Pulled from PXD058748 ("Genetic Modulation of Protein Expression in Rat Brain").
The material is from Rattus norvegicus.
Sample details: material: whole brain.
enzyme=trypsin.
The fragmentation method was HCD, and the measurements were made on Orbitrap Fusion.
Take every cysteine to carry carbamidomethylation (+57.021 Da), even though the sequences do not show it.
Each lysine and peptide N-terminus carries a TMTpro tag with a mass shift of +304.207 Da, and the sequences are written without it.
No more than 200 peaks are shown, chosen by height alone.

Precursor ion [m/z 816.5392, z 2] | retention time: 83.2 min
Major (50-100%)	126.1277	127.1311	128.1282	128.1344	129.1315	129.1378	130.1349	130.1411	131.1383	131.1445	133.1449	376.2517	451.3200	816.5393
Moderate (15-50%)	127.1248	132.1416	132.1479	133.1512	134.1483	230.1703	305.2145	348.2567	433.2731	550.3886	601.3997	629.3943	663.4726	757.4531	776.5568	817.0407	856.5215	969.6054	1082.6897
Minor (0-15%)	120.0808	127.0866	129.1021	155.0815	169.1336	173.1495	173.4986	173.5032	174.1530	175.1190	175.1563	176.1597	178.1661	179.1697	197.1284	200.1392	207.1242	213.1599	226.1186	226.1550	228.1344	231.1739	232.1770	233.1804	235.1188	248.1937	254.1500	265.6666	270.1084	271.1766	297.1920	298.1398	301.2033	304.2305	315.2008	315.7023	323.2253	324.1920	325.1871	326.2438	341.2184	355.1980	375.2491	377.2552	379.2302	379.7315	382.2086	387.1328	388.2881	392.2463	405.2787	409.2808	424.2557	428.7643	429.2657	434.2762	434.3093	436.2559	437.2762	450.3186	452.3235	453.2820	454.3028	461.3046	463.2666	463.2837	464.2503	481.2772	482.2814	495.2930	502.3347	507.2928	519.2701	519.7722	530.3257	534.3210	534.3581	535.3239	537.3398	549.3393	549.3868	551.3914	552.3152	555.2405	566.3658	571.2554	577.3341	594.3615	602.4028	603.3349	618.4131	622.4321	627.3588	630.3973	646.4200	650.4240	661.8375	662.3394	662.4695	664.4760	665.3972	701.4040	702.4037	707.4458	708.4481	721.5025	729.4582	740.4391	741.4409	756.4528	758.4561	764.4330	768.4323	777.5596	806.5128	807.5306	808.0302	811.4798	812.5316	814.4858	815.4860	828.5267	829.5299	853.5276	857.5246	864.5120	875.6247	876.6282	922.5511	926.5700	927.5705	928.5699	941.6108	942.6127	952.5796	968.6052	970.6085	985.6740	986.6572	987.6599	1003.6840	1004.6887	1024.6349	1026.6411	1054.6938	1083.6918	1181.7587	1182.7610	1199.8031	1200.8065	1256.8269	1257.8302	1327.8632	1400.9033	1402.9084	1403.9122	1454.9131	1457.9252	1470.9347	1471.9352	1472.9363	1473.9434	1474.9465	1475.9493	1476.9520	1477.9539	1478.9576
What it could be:
1. AGPVQVLIVK	99%
PTMs: only the fixed ones; Molecular formula: C64[13C]14H136N14[15N]4O18; Theoretical neutral mass: 1631.0631 Da; Error: +0.5 ppm; Bond coverage: 9 of 9; Neutral mass: 1631.064 Da
Annotated peaks: 126.1277 -> reporter ion | 131.1383 -> reporter ion | 128.1344 -> reporter ion | 130.1349 -> reporter ion | 131.1445 -> reporter ion | 133.1449 -> reporter ion | 451.3200 -> y1 | 129.1378 -> reporter ion | 376.2517 -> b1 | 130.1411 -> reporter ion | 127.1311 -> reporter ion | 816.5393 -> p^2 | 129.1315 -> reporter ion | 128.1282 -> reporter ion | 757.4531 -> b5 | 134.1483 -> reporter ion | 133.1512 -> reporter ion | 969.6054 -> b7 | 550.3886 -> y2 | 132.1479 -> reporter ion | 132.1416 -> reporter ion | 856.5215 -> b6 | 127.1248 -> reporter ion | 433.2731 -> b2 | 629.3943 -> b4 | 817.0407 -> p^2 M+1 | 305.2145 -> cleaved tag | 663.4726 -> y3 | 776.5568 -> y4 | 1082.6897 -> b8 | 348.2567 -> a1 | 601.3997 -> a4 | 1181.7587 -> b9 | 875.6247 -> y5 | 325.1871 -> internal PVQ | 970.6085 -> b7 M+1 | 1256.8269 -> y9 | 1083.6918 -> b8 M+1 | 857.5246 -> b6 M+1 | 382.2086 -> internal GPVQ | 1003.6840 -> y6 | 758.4561 -> b5 M+1 | 452.3235 -> y1 M+1 | 828.5267 -> a6 | 729.4582 -> a5 | 424.2557 -> internal PVQV | 551.3914 -> y2 M+1 | 537.3398 -> internal PVQVL | 777.5596 -> y4 M+1 | 664.4760 -> y3 M+1 | 228.1344 -> internal VQ | 341.2184 -> internal QVL | 169.1336 -> internal PV-CO | 1182.7610 -> b9 M+1 | 941.6108 -> a7 | 377.2552 -> b1 M+1 | 1199.8031 -> y8 | 530.3257 -> b3 | 630.3973 -> b4 M+1 | 1054.6938 -> a8 | 254.1500 -> internal GPV | 986.6572 -> y6-NH3 | 1257.8302 -> y9 M+1 | 876.6282 -> y5 M+1 | 1004.6887 -> y6 M+1 | 650.4240 -> internal PVQVLI | 326.2438 -> internal VLI | 155.0815 -> internal GP | 808.0302 -> p-NH3^2 | 602.4028 -> a4 M+1 | 434.2762 -> b2 M+1 | 829.5299 -> a6 M+1 | 200.1392 -> internal VQ-CO | 1200.8065 -> y8 M+1 | 197.1284 -> internal PV | 952.5796 -> b7-NH3 | 454.3028 -> internal QVLI | 213.1599 -> internal VL | 942.6127 -> a7 M+1 | 405.2787 -> a2 | 502.3347 -> a3 | 987.6599 -> y6-NH3 M+1 | 127.0866 -> internal GP-CO | 807.5306 -> p-H2O^2